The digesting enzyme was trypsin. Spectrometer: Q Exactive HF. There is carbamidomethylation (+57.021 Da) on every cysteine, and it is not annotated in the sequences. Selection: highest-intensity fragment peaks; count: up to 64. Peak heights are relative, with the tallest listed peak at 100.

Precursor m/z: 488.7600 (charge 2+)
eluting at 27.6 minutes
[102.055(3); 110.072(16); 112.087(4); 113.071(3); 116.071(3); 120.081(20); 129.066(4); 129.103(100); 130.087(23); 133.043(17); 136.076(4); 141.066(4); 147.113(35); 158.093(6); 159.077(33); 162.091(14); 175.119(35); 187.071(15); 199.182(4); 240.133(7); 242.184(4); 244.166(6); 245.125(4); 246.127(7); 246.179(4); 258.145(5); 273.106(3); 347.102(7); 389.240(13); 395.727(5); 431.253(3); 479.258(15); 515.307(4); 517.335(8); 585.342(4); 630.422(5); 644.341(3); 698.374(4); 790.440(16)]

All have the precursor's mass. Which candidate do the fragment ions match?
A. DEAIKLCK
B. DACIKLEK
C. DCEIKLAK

B; DACIKLEK.

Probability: 99%
Annotated peaks: y1 +K (147.11) | y3 +LE (389.24) | y4 +K (517.34) | y5 +I (630.42) | y6 +C (790.44) | y6++ (395.73) | y7++ +A (431.25) | b2 +DA (187.07) | b3 +C (347.10) | y1-H2O (129.10) | y1-NH3 (130.09) | y2-H2O (258.15) | a2 (159.08) | imm E (102.06) | imm C(cam) (133.04)